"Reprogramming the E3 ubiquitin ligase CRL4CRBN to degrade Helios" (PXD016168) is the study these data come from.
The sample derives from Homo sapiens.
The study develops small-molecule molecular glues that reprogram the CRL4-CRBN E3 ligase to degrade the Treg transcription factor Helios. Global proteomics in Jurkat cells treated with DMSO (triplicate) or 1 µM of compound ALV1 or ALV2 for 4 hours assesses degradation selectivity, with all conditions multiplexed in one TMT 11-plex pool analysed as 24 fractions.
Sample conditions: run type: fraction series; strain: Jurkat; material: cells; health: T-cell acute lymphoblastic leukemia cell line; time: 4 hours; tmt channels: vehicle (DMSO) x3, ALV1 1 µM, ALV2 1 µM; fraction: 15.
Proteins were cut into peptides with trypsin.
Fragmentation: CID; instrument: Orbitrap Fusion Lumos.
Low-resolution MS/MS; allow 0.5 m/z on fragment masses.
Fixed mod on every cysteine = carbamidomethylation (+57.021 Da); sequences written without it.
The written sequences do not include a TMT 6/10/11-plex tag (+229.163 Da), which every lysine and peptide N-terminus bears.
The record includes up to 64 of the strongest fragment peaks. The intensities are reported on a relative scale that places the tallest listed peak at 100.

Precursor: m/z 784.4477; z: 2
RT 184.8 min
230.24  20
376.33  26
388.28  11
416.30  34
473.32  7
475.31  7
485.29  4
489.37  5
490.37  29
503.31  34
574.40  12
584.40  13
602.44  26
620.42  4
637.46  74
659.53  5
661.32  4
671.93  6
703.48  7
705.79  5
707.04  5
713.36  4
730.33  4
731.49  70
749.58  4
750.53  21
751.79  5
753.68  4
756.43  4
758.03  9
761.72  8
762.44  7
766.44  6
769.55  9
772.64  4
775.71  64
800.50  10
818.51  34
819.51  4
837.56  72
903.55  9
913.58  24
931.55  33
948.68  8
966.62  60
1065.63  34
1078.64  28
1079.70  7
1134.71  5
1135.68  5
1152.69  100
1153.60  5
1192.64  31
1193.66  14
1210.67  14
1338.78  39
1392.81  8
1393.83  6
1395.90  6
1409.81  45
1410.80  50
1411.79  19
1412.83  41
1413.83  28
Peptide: WSVESIFNK
Certainty: 0.99
Theoretical neutral mass: 1566.8812 Da
Share of listed intensity explained: 71%
Bond coverage: 8 of 8
Species: Homo sapiens
Measured neutral mass: 1566.881 Da
Ions assigned: y1 = 376.33; a1 = 388.28; b1 = 416.30; y2-NH3 = 473.32; a2 = 475.31; b2-H2O = 485.29; y2 = 490.37; b2 = 503.31; a3 = 574.40; b3-H2O = 584.40; b3 = 602.44; y3-NH3 = 620.42; y3 = 637.46; a4 = 703.48; b4-H2O = 713.36; b4 = 731.49; y4 = 750.53; precursor-H2O(2+) = 775.71; b5-H2O = 800.50; b5 = 818.51; y5 = 837.56; a6 = 903.55; b6-H2O = 913.58; b6 = 931.55; y6-H2O = 948.68; y6 = 966.62; y7 = 1065.63; b7 = 1078.64; b7 13C = 1079.70; y8-H2O = 1134.71; y8-NH3 = 1135.68; y8 = 1152.69; y8 13C = 1153.60; b8 = 1192.64; b8 13C = 1193.66